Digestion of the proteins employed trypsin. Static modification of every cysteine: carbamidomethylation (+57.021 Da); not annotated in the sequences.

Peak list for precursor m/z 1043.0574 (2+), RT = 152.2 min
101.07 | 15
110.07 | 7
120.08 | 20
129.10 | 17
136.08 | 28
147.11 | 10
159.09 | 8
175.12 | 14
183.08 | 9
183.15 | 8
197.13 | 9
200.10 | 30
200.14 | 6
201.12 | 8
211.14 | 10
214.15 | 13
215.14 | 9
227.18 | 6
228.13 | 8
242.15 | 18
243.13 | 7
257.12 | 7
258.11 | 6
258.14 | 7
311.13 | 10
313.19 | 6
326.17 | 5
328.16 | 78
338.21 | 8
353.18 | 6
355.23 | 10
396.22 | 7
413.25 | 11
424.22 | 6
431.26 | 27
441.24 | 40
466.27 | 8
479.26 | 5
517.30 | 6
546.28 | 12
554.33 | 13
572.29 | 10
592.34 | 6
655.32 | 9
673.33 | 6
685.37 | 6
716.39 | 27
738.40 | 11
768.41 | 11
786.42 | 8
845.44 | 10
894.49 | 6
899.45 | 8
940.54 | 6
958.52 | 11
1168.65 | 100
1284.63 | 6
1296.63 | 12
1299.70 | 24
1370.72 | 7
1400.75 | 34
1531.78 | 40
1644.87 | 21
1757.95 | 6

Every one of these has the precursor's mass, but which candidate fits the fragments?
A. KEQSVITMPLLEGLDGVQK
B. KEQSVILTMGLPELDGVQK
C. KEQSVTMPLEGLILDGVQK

It's A: KEQSVITMPLLEGLDGVQK. b and y ions that find a matching peak: 11 for A, 5 for B and 5 for C.

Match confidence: 0.90
Assigned peaks: 147.11 -> y(1) +K; 431.26 -> y(4) +GVQ; 546.28 -> y(5) +D; 716.39 -> y(7) +GL; 845.44 -> y(8) +E; 958.52 -> y(9) +L; 1168.65 -> y(11) +PL; 1299.70 -> y(12) +M; 1400.75 -> y(13) +T; 258.14 -> b(2) +KE; 685.37 -> b(12)++; 129.10 -> y(1)-H2O; 413.25 -> y(4)-H2O; 101.07 -> imm Q